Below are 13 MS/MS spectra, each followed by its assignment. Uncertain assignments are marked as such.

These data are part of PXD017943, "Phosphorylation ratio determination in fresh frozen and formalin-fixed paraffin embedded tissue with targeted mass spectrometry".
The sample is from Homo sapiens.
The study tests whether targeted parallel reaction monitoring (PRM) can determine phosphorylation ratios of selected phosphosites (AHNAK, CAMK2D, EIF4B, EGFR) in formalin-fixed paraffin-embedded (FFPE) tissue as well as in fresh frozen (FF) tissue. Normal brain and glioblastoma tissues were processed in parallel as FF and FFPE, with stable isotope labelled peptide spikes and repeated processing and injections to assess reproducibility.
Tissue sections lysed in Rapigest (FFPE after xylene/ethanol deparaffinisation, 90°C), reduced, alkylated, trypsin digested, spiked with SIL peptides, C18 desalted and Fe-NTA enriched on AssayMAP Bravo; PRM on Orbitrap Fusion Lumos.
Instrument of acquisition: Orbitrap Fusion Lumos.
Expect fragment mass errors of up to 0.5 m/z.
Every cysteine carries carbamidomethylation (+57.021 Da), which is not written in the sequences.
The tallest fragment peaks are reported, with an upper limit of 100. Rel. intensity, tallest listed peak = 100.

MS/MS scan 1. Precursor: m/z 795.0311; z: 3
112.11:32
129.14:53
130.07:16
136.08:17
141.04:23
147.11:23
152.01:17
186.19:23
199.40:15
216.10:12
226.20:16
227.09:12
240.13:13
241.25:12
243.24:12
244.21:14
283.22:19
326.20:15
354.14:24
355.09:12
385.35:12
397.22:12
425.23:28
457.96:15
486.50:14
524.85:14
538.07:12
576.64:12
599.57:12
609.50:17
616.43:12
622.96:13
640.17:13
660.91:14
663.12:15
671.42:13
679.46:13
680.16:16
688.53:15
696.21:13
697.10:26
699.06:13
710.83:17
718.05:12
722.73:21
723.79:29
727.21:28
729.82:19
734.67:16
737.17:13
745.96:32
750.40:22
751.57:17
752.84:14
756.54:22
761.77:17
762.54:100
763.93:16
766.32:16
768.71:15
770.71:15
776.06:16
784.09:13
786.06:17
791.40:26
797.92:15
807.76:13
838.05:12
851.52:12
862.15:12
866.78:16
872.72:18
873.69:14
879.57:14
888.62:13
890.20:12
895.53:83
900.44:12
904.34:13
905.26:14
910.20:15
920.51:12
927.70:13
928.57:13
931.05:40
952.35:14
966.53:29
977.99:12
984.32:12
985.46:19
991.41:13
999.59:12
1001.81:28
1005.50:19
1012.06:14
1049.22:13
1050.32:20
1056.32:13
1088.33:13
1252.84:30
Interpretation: AS[+79.9663]AAAAAGGGATGHPGGGQGAENPAGLK (almost certain)
Mods: phosphorylation on S2; Elemental formula: C94H152N33O38P; Calculated mass: 2382.0714 Da; Bonds covered: 5 of 27
Identified fragments:
147.11 → y1+
984.32 → y10+
723.79 → y16++
895.53 → y21++
931.05 → y22++
129.14 → y1-H2O+
141.04 → b2-H3PO4+
283.22 → b4-H3PO4+
354.14 → b5-H3PO4+
425.23 → b6-H3PO4+
622.96 → b17-H3PO4++
243.24 → y5++ or y2-NH3+
966.53 → y23++ or y10-H2O+
762.54 → precursor-H3PO4+++

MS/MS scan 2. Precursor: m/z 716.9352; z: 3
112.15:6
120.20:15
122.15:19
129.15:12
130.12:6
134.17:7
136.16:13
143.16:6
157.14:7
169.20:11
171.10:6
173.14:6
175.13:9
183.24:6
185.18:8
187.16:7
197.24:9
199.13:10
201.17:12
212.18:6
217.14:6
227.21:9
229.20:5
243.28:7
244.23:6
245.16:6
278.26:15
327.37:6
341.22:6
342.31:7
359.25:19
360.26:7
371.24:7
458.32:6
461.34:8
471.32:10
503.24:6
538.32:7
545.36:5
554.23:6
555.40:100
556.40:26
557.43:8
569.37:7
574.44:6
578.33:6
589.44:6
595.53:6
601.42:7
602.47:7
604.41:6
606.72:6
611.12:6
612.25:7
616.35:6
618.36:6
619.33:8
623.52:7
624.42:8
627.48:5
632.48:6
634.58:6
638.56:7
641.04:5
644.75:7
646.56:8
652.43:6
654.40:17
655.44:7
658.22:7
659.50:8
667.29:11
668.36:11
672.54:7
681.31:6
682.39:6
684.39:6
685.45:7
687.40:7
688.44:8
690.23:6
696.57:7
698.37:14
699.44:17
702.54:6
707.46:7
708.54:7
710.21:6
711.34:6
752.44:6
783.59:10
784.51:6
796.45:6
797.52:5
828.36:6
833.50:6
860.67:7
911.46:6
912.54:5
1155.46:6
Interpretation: GDS[+79.9663]ES[+79.9663]EEDEDLEVPVPSR (almost certain)
Mods: phosphorylation on S3 and phosphorylation on S5; Elemental formula: C80H127N21O44P2; Calculated mass: 2147.7821 Da; Bonds covered: 7 of 17
Identified fragments:
175.13 → y1+
359.25 → y3+
458.32 → y4+
555.40 → y5+
278.26 → y5++
654.40 → y6+
783.59 → y7+
173.14 → b2+
157.14 → y1-H2O+
341.22 → y3-H2O+
371.24 → b4-H3PO4+
667.29 → b6-H3PO4+
699.44 → b12-H3PO4++
556.40 → y5+ M+1
655.44 → y6+ M+1
784.51 → y7+ M+1

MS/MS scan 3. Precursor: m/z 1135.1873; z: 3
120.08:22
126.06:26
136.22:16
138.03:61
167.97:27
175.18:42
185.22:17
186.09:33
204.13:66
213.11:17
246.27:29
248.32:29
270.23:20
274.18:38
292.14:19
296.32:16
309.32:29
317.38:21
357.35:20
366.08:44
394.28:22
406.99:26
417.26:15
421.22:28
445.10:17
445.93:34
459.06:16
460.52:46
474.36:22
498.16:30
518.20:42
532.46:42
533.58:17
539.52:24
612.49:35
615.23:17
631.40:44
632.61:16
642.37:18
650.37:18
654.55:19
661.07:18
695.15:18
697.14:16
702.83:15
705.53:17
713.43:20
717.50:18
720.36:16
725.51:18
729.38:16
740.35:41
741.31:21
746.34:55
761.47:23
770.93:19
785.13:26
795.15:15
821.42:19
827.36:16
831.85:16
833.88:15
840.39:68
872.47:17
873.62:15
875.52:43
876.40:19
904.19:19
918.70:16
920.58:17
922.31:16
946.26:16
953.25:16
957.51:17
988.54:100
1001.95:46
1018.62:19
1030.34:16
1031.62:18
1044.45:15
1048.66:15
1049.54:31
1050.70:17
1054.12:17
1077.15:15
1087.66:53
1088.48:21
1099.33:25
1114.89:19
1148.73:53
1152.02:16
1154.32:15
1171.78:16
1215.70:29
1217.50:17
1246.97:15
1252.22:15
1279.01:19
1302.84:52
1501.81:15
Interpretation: T[+79.9663]PQGPVSATVEVSS[+79.9663]PTGFAQSQVLEDVSQAAR (more likely than not) or T[+79.9663]PQGPVSATVEVS[+79.9663]SPTGFAQSQVLEDVSQAAR (less likely) or T[+79.9663]PQGPVSATVEVSSPT[+79.9663]GFAQSQVLEDVSQAAR (less likely)
Identified fragments, taking the likeliest candidate:
175.18 → y1+
246.27 → y2+
317.38 → y3+
532.46 → y5+
631.40 → y6+
746.34 → y7+
875.52 → y8+
988.54 → y9+
1087.66 → y10+
1215.70 → y11+
1302.84 → y12+
1501.81 → y14+
904.19 → y17++
204.13 → b3++
1018.62 → b10+
309.32 → b3-H3PO4+
642.37 → b6-H2O+
720.36 → b8-H3PO4+
821.42 → b9-H3PO4+
920.58 → b10-H3PO4+
1049.54 → b11-H3PO4+
1148.73 → b12-H3PO4+
729.38 → b7-H2O+ or y7-NH3+
120.08 → Imm-F
533.58 → y5+ M+1
876.40 → y8+ M+1
1050.70 → b11-H3PO4+ M+1
1088.48 → y10+ M+1

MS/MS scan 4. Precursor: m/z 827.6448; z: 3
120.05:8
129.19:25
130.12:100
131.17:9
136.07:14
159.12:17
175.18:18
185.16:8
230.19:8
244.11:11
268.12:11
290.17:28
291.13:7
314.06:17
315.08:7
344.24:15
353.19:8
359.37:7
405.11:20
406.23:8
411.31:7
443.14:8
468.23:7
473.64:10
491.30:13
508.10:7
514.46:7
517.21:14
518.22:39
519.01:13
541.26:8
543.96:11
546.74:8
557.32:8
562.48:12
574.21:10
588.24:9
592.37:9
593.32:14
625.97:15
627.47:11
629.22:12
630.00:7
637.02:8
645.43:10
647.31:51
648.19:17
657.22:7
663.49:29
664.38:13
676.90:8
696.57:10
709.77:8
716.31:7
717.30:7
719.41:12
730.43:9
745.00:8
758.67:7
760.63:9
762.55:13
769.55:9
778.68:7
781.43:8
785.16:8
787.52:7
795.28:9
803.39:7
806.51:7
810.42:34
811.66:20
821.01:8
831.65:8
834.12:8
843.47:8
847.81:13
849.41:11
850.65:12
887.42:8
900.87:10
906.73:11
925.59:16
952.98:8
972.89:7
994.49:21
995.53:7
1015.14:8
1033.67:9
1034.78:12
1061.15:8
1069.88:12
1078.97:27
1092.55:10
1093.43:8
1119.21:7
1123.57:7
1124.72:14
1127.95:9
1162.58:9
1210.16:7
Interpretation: KNTFTAWS[+79.9663]DEES[+79.9663]DYEIDDR (almost certain)
Mods: phosphorylation on S8 and phosphorylation on S12; Elemental formula: C99H143N25O46P2; Calculated mass: 2479.9094 Da; Bonds covered: 12 of 18
Identified fragments:
175.18 → y1+
290.17 → y2+
405.11 → y3+
518.22 → y4+
647.31 → y5+
810.42 → y6+
1092.55 → y8+
546.74 → y8++
344.24 → b3+
491.30 → b4+
592.37 → b5+
663.49 → b6+
849.41 → b7+
994.49 → y8-H3PO4+
1123.57 → y9-H3PO4+
562.48 → y9-H3PO4++
1127.95 → y18-H3PO4++
645.43 → b6-H2O+
557.32 → b9-H2O++
1162.58 → b10-H3PO4+
787.52 → b13-H3PO4++
795.28 → precursor-H3PO4+++
120.05 → Imm-F
136.07 → Imm-Y
159.12 → Imm-W
648.19 → y5+ M+1
664.38 → b6+ M+1
995.53 → y8-H3PO4+ M+1
1093.43 → y8+ M+1

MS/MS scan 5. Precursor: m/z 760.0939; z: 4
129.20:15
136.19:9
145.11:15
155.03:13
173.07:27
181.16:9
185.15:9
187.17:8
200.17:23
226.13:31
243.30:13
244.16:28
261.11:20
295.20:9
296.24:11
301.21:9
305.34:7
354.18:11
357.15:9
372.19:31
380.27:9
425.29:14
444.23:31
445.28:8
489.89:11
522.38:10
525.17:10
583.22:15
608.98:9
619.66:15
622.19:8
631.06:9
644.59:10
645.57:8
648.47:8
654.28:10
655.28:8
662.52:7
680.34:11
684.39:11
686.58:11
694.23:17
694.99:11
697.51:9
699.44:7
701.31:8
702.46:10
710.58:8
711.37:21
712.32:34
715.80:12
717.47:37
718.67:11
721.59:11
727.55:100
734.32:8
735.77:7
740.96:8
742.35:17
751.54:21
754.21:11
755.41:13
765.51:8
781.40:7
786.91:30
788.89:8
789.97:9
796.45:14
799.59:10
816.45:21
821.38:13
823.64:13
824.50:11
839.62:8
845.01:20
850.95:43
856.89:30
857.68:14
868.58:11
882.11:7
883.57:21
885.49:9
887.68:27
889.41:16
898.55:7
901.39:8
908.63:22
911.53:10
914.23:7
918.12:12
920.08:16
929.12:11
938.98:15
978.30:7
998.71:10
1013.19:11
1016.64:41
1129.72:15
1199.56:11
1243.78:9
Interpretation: ATAQPPTETGESS[+79.9663]QAEENIEAVDETKPK (about even) or ATAQPPTETGES[+79.9663]SQAEENIEAVDETKPK (less likely) or ATAQPPTET[+79.9663]GESSQAEENIEAVDETKPK (less likely)
Identified fragments, taking the likeliest candidate:
717.47 → y6+
816.45 → y7+
444.23 → y8++
1016.64 → y9+
1129.72 → y10+
1243.78 → y11+
751.54 → y13++
786.91 → y14++
850.95 → y15++
173.07 → b2+
796.45 → b8+
699.44 → y6-H2O+
885.49 → y16-H3PO4++
929.12 → y17-H3PO4++
684.39 → b14-H3PO4++
145.11 → a2+
226.13 → y2-H2O+ or b3-H2O+
244.16 → y2+ or b3+
354.18 → b4-H2O+ or y3-H2O+
372.19 → b4+ or y3+
718.67 → y6+ M+1

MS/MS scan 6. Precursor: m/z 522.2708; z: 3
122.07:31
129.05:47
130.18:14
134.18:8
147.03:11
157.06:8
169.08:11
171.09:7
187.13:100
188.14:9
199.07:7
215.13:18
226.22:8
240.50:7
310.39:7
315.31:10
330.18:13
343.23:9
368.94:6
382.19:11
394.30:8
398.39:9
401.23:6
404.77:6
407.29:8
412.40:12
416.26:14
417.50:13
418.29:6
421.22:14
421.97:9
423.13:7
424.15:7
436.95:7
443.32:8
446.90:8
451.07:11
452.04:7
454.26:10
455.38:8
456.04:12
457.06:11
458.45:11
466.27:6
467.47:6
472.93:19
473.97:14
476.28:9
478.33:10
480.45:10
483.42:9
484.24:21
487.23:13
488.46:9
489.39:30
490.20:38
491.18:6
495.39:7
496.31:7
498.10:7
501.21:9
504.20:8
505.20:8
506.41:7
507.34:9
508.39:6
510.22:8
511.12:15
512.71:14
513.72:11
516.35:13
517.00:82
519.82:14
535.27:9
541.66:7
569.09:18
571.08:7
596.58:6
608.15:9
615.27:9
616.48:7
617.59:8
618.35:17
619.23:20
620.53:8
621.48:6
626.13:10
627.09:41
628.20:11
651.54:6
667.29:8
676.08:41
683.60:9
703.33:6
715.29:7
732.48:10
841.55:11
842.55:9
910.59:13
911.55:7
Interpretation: TLDVKS[+79.9663]PEAKTPAK (almost certain)
Mods: phosphorylation on S6; Elemental formula: C65H114N17O25P; Calculated mass: 1563.7909 Da; Bonds covered: 8 of 13
Identified fragments:
147.03 → y1+
315.31 → y3+
416.26 → y4+
615.27 → y6+
841.55 → y8+
421.22 → y8++
618.35 → y11++
676.08 → y12++
732.48 → y13++
215.13 → b2+
330.18 → b3+
129.05 → y1-H2O+
627.09 → y12-H3PO4++
683.60 → y13-H3PO4++
187.13 → a2+
489.39 → precursor-H3PO4+++

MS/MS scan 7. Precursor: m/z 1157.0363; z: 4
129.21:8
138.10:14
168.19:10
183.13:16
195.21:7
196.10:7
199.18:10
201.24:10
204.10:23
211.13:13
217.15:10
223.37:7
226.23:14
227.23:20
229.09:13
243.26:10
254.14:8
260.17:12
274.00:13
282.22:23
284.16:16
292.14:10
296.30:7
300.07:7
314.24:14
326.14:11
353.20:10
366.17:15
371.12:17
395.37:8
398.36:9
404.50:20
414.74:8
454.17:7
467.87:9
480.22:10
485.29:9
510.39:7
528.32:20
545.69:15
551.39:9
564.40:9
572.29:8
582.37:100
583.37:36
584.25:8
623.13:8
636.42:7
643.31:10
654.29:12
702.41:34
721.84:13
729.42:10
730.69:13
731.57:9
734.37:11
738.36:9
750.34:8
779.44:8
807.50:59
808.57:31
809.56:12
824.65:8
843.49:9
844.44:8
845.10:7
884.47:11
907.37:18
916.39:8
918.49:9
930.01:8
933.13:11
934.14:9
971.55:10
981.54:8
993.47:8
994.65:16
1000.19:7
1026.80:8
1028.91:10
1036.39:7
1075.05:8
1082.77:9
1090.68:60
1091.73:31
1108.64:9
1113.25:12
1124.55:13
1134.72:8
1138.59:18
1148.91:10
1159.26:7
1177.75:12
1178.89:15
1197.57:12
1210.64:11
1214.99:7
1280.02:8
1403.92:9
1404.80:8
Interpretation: unknown

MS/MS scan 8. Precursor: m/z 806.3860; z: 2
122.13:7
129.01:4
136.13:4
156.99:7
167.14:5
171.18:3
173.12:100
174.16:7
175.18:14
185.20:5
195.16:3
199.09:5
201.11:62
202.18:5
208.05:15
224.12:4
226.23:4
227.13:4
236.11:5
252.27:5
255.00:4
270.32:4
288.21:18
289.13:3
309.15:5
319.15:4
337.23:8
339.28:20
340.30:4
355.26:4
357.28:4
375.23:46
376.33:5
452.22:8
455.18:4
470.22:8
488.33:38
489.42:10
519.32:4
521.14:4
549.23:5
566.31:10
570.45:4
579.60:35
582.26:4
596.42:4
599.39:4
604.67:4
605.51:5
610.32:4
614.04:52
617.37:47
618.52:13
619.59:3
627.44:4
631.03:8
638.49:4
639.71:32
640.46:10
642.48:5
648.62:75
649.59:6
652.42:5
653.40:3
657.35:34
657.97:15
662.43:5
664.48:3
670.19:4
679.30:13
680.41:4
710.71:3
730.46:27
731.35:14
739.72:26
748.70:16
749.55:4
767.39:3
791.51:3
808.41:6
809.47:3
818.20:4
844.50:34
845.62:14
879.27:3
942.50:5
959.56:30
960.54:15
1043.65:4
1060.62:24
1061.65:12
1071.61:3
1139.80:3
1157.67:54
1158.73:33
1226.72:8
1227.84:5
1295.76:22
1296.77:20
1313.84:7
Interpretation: SLSS[+79.9663]PTDNLELSLR (highly likely)
Mods: phosphorylation on S4; Elemental formula: C64H111N18O28P; Calculated mass: 1610.7553 Da; Bonds covered: 10 of 13
Identified fragments:
175.18 → y1+
375.23 → y3+
488.33 → y4+
617.37 → y5+
730.46 → y6+
844.50 → y7+
959.56 → y8+
1060.62 → y9+
1157.67 → y10+
579.60 → y10++
201.11 → b2+
455.18 → b4+
470.22 → y4-H2O+
599.39 → y5-H2O+
942.50 → y8-NH3+
614.04 → y11-H3PO4++
657.35 → y12-H3PO4++
670.19 → b7-H3PO4+
173.12 → a2+
288.21 → b3+ or y2+
1226.72 → y11-H3PO4+ or b12-H3PO4+
376.33 → y3+ M+1
489.42 → y4+ M+1
618.52 → y5+ M+1
731.35 → y6+ M+1
845.62 → y7+ M+1
960.54 → y8+ M+1
1061.65 → y9+ M+1
1158.73 → y10+ M+1

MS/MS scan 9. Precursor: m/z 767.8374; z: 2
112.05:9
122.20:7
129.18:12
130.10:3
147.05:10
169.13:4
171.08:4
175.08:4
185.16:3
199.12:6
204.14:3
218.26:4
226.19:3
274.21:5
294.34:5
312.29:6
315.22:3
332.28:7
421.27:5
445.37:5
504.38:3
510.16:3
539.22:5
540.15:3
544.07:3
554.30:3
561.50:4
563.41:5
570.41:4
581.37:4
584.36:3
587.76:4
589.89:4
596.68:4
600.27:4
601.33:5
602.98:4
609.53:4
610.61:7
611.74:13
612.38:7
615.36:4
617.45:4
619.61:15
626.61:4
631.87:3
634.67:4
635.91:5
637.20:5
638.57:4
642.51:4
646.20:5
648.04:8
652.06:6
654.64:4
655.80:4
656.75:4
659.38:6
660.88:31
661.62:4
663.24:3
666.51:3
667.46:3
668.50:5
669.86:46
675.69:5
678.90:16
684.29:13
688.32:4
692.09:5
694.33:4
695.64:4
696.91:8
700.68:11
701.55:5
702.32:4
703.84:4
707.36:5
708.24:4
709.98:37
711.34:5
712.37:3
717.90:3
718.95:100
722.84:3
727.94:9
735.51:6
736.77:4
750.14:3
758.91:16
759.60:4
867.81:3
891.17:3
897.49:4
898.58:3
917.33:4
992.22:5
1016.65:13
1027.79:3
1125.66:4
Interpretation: TPLS[+79.9663]NSRS[+79.9663]SLNAK (less likely) or TPLSNS[+79.9663]RS[+79.9663]SLNAK (less likely) or TPLS[+79.9663]NSRSS[+79.9663]LNAK (less likely) or TPLSNSRS[+79.9663]S[+79.9663]LNAK (less likely)
Identified fragments, taking the likeliest candidate:
147.05 → y1+
218.26 → y2+
332.28 → y3+
445.37 → y4+
199.12 → b2+
312.29 → b3+
129.18 → y1-H2O+
315.22 → y3-NH3+
601.33 → y6-H3PO4+
619.61 → y11-H3PO4++
663.24 → b6-NH3+
171.08 → a2+
718.95 → precursor-H3PO4++
758.91 → precursor-H2O++

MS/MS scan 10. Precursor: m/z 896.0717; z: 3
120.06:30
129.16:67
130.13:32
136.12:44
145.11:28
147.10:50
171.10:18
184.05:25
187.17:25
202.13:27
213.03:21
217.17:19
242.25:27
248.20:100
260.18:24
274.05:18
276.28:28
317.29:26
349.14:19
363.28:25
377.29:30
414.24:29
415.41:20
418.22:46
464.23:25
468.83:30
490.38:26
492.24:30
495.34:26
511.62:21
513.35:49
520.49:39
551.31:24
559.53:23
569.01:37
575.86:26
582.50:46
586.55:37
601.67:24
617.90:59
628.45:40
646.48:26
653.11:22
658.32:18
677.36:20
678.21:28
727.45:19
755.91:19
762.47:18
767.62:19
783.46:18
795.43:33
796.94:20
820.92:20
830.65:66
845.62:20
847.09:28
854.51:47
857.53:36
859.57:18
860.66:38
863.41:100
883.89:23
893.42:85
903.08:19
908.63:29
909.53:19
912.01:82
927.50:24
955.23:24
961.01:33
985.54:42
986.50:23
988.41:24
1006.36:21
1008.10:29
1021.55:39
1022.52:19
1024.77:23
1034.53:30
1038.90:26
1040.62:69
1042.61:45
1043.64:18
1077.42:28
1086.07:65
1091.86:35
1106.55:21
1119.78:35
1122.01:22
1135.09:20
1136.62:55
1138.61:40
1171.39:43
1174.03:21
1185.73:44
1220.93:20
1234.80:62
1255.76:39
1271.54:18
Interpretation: KLGDVS[+79.9663]PTQIDVSQFGS[+79.9663]FKEDTK (highly likely)
Mods: phosphorylation on S6 and phosphorylation on S17; Elemental formula: C111H178N28O45P2; Calculated mass: 2685.1976 Da; Bonds covered: 10 of 22
Identified fragments:
147.10 → y1+
248.20 → y2+
363.28 → y3+
492.24 → y4+
1138.61 → y9+
677.36 → y11++
242.25 → b2+
414.24 → b4+
513.35 → b5+
617.90 → b11++
129.16 → y1-H2O+
893.42 → y8-H3PO4+
1040.62 → y9-H3PO4+
628.45 → y11-H3PO4++
1174.03 → y21-H3PO4++
495.34 → b5-H2O+
1021.55 → b10-H3PO4+
511.62 → b10-H3PO4++
569.01 → b11-H3PO4++
658.32 → b12-H2O++
955.23 → y17-H3PO4++ or y16++
863.41 → precursor-H3PO4+++
120.06 → Imm-F
1022.52 → b10-H3PO4+ M+1

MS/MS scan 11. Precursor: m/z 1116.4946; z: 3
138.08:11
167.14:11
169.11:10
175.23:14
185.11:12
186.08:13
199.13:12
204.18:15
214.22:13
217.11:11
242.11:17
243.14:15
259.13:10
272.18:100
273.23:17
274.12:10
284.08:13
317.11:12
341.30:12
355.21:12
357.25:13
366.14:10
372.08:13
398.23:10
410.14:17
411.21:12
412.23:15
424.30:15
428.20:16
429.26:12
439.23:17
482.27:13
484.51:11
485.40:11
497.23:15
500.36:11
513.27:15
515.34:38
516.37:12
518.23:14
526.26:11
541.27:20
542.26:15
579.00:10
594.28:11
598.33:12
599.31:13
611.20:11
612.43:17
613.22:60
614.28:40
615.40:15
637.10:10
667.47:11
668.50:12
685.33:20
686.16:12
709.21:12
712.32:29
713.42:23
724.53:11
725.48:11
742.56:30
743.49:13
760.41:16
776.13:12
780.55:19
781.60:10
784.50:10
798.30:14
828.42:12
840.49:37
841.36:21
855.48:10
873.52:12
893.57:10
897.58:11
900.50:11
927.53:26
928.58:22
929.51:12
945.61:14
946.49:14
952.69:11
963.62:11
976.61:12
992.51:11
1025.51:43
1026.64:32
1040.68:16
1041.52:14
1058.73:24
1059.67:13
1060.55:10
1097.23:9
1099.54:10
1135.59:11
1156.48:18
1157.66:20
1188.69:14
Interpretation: DAPSGIGSIFLSASELEDGSEEMGQGAVSSS[+79.9663]PR (almost certain)
Mods: phosphorylation on S31; Elemental formula: C135H216N37O58PS; Calculated mass: 3346.4548 Da; Bonds covered: 12 of 32
Identified fragments:
175.23 → y1+
272.18 → y2+
439.23 → y3+
526.26 → y4+
613.22 → y5+
712.32 → y6+
840.49 → y8+
1025.51 → y10+
1156.48 → y11+
284.08 → b3+
541.27 → b6+
598.33 → b7+
341.30 → y3-H3PO4+
515.34 → y5-H3PO4+
169.11 → b2-H2O+
410.14 → b5-H2O+
428.20 → b5+ or y4-H3PO4+
513.27 → a6+ or y10++
685.33 → b8+ or y7-H3PO4+
927.53 → y10-H3PO4+ or b10-H2O+
516.37 → y5-H3PO4+ M+1
841.36 → y8+ M+1
1026.64 → y10+ M+1

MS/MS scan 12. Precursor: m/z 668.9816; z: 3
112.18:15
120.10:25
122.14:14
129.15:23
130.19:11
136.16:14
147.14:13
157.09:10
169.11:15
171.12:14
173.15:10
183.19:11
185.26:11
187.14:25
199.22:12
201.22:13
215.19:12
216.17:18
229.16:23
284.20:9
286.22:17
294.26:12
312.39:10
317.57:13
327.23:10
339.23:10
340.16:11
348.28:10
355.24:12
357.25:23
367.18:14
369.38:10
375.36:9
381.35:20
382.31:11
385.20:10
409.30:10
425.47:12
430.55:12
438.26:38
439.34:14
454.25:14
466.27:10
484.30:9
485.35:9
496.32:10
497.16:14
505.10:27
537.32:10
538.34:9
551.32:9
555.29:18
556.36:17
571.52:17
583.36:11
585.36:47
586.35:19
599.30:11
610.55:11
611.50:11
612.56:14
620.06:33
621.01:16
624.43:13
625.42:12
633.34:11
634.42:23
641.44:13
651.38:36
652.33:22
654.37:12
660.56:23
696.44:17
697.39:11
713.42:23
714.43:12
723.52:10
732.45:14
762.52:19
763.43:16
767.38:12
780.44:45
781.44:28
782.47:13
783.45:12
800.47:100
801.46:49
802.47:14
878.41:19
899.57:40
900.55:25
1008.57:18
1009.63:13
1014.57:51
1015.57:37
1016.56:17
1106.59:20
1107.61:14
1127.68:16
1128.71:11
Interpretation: LGDVS[+79.9663]PTQIDVSQFGSFK (highly likely) or LGDVSPT[+79.9663]QIDVSQFGSFK (less likely)
Mods: phosphorylation on S5; Elemental formula: C86H134N21O32P; Calculated mass: 2003.9241 Da; Bonds covered: 13 of 17
Identified fragments, taking the likeliest candidate:
147.14 → y1+
294.26 → y2+
381.35 → y3+
438.26 → y4+
585.36 → y5+
713.42 → y6+
800.47 → y7+
899.57 → y8+
1014.57 → y9+
1127.68 → y10+
171.12 → b2+
286.22 → b3+
385.20 → b4+
878.41 → b8+
496.32 → b9++
1106.59 → b10+
129.15 → y1-H2O+
696.44 → y6-NH3+
551.32 → b6-H3PO4+
780.44 → b8-H3PO4+
1008.57 → b10-H3PO4+
357.25 → a4+ or y6++
120.10 → Imm-F
439.34 → y4+ M+1
586.35 → y5+ M+1
714.43 → y6+ M+1
781.44 → b8-H3PO4+ M+1
801.46 → y7+ M+1
900.55 → y8+ M+1
1009.63 → b10-H3PO4+ M+1
1015.57 → y9+ M+1
1128.71 → y10+ M+1

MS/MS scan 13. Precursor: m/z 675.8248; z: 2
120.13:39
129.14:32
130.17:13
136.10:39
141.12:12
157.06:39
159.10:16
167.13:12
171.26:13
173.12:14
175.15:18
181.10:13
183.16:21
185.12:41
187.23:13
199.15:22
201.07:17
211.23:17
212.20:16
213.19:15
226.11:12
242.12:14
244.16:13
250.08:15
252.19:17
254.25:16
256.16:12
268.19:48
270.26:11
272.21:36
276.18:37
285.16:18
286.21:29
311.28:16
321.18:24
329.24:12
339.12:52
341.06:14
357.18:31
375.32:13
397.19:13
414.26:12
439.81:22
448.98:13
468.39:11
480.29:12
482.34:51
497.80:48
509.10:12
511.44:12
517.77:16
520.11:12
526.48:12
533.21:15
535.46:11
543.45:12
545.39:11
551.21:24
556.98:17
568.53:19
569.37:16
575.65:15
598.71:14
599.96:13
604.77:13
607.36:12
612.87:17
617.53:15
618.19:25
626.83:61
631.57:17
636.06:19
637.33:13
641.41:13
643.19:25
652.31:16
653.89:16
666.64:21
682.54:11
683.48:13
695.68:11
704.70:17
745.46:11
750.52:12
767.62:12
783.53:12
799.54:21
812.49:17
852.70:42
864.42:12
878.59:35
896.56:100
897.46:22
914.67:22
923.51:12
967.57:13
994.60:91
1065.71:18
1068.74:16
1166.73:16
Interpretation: SPTAPFTS[+79.9663]PLPR (more likely than not) or SPTAPFT[+79.9663]SPLPR (less likely)
Identified fragments, taking the likeliest candidate:
175.15 → y1+
272.21 → y2+
482.34 → y4+
750.52 → y6+
897.46 → y7+
994.60 → y8+
497.80 → y8++
1166.73 → y10+
185.12 → b2+
286.21 → b3+
357.18 → b4+
799.54 → y7-H3PO4+
896.56 → y8-H3PO4+
967.57 → y9-H3PO4+
167.13 → b2-H2O+
268.19 → b3-H2O+
339.12 → b4-H2O+
329.24 → a4+
157.06 → a2+ or y1-H2O+
626.83 → precursor-H3PO4++
120.13 → Imm-F